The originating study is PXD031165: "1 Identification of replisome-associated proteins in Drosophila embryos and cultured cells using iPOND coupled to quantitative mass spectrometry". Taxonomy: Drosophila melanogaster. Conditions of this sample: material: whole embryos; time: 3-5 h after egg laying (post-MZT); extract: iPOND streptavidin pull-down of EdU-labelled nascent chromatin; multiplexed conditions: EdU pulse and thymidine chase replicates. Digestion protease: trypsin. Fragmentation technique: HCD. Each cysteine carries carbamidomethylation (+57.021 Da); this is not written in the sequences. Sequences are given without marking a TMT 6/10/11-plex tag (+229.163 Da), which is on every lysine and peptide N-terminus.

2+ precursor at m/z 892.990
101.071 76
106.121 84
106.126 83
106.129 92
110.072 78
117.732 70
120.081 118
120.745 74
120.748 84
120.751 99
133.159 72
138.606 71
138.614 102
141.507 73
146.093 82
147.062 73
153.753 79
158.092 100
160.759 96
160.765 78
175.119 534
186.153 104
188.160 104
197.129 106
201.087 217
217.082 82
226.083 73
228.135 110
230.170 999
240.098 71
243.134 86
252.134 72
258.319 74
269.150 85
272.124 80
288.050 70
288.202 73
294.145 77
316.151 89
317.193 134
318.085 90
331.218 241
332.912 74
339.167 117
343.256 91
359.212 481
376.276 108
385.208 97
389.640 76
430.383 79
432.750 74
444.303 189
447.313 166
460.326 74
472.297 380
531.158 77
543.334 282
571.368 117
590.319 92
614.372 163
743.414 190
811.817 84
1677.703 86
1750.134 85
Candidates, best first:
* ELAAELNQQLEAAR, probability 99%
Modified residues: only the fixed ones
Calculated mass: 1783.9631 Da
Explained intensity: 47%
Cleavages seen: 7 of 13
Taxon: Drosophila melanogaster
Neutral mass: 1783.965 Da
Residues the ladder does not order: L6-E11
Assignments: 230.170 (tag ion), 175.119 (y1), 359.212 (b1), 472.297 (b2), 543.334 (b3), 331.218 (a1), 743.414 (b5), 444.303 (a2), 614.372 (b4), 317.193 (y3), 158.092 (y1-NH3), 385.208 (int. LAAE), 272.124 (int. AAE), 101.071 (imm. Q)